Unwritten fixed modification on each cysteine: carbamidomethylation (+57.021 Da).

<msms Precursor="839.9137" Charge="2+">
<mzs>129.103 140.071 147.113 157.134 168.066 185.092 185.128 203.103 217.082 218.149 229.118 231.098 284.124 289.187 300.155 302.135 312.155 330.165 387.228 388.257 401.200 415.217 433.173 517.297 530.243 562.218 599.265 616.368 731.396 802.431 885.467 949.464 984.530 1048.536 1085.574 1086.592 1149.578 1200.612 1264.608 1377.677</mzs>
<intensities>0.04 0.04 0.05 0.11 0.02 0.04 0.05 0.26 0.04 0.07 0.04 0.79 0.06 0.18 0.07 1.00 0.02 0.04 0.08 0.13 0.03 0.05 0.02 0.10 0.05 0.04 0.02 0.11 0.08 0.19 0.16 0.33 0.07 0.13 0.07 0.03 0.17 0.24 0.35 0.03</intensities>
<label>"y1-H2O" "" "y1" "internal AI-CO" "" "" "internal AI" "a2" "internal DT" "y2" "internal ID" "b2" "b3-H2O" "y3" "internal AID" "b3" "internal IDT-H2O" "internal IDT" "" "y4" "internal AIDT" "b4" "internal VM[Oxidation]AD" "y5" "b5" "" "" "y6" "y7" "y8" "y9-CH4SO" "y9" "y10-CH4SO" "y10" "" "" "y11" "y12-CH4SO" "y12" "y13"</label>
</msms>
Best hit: TEAIDTVM[Oxidation]ADVEVAAK 99%
Monoisotopic mass: 1677.8131 Da
Intensity explained: 94%
Backbone bonds with an ion: 14 of 15
Protein match: ATP-dependent RNA helicase DOB1 (BJF96_g3877, A0AA44WN79)
Location: 55-70
Species: Verticillium dahliae
Observed mass: 1677.813 Da
Order not fixed by the main ion series: T1-E2

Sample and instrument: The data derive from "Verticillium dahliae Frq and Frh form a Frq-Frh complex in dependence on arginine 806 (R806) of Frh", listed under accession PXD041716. organism=Verticillium dahliae JR2. Sample conditions: strain: JR2; material: mycelium; medium: simulated xylem medium; time: 2 days; extract: GFP pull-down eluate. The peptides result from digestion with trypsin. Acquisition instrument: Q Exactive HF. Processing: isotope clusters collapsed and converted to charge 1; other peaks left as measured.